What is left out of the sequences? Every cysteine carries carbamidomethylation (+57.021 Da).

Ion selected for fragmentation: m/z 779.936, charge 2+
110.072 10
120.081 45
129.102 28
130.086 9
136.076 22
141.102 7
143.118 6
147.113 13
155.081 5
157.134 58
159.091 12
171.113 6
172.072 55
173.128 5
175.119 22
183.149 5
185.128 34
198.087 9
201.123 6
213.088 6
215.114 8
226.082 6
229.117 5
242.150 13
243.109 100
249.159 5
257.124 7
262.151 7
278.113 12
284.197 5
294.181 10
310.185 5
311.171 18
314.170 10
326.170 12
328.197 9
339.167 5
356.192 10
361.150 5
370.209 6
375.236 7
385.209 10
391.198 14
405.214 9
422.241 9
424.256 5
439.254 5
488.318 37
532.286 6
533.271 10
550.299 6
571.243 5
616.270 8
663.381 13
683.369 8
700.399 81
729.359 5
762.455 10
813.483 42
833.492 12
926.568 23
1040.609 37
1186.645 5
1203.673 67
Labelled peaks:
175.119: y1
262.151: y2
375.236: y3
488.318: y4
700.399: y6
813.483: y7
926.568: y8
1040.609: y9
1203.673: y10
172.072: b2
243.109: b3
356.192: b4
683.369: y6-NH3
1186.645: y10-NH3
226.082: b3-NH3
339.167: b4-NH3
616.270: b6-NH3
729.359: b7-NH3
215.114: a3
328.197: a4
157.134: internal AI-CO
173.128: internal IS-CO
185.128: internal AI
201.123: internal IS
213.088: internal PD
229.117: internal DI
278.113: internal YN
326.170: internal LPD
391.198: internal IYN
439.254: internal LLPD
136.076: imm. Y
Call: GNAIYNLLPDIISR 99%
Modified residues: none
Molecular formula: C70H115N19O21
Theoretical neutral mass: 1557.8515 Da
Share of listed intensity explained: 68%
Bonds covered: 11 of 13
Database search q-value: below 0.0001
Protein: Condensin complex subunit 1 (NCAPD2, Q15021)
Neutral mass: 1557.857 Da
Residues whose order the peaks leave open: G1-N2, P9-D10

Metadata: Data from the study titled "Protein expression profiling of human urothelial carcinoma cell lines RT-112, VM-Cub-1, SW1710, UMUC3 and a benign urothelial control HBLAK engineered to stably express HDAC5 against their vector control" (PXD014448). The biological source of the sample is Homo sapiens. Recorded for this sample: strain: RT-112; material: cultured cells; genotype: empty vector control; health: urothelial carcinoma; medium: DMEM GlutaMAX with 10% fetal calf serum. Digestion protease: trypsin. Precursors were fragmented using HCD; instrument: Q Exactive.